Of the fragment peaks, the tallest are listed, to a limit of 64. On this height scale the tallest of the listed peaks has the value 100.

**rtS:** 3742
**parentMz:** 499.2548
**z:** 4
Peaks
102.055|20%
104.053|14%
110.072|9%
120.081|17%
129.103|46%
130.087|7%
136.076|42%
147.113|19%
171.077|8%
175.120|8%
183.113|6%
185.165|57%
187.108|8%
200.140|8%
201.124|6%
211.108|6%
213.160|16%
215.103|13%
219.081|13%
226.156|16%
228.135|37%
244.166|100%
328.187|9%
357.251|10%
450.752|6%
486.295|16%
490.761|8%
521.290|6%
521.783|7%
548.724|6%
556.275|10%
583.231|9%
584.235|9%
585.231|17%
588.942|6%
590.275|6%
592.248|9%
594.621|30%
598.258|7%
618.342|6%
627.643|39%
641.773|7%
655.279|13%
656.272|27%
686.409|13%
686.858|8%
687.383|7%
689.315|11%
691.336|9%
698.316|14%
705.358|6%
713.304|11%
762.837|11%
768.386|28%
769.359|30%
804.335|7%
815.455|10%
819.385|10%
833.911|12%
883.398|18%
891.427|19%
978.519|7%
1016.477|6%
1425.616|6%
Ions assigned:
147.113 → y1 +K
244.166 → y2 +P
357.251 → y3 +I
486.295 → y4 +E
686.409 → y6 +SI
815.455 → y7 +E
978.519 → y8 +Y
686.858 → y11(2+) +KEH
768.386 → y12(2+) +Y
833.911 → y13(2+) +M
556.275 → y13(3+)
891.427 → y14(2+) +D
594.621 → y14(3+)
627.643 → y15(3+) +V
213.160 → b2 +LV
328.187 → b3 +D
1016.477 → b8
590.275 → b9(2+) +Y
698.316 → b11(2+) +ES
819.385 → b13(2+) +IE
129.103 → y1-H2O
130.087 → y1-NH3
226.156 → y2-H2O
689.315 → b11-H2O(2+)
185.165 → a2
183.113 → int(SI-H2O)
187.108 → int(VD-CO)
201.124 → int(SI)
215.103 → int(VD)
102.055 → imm. E
104.053 → imm. M
110.072 → imm. H
136.076 → imm. Y
Top candidate: LVDMYKEHYESIEIPK, very high, 99%
PTMs: none | Formula: C91H140N20O28S | Precursor error: +1.7 ppm | Intensity explained: 65% | Order not shown by the fragments: K6-H8

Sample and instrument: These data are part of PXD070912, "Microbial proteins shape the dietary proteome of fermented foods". Sample details: material: tempeh; extract: SDS lysate, S-Trap tryptic peptides. enzyme=trypsin. Acquired on Orbitrap Exploris 480 with HCD.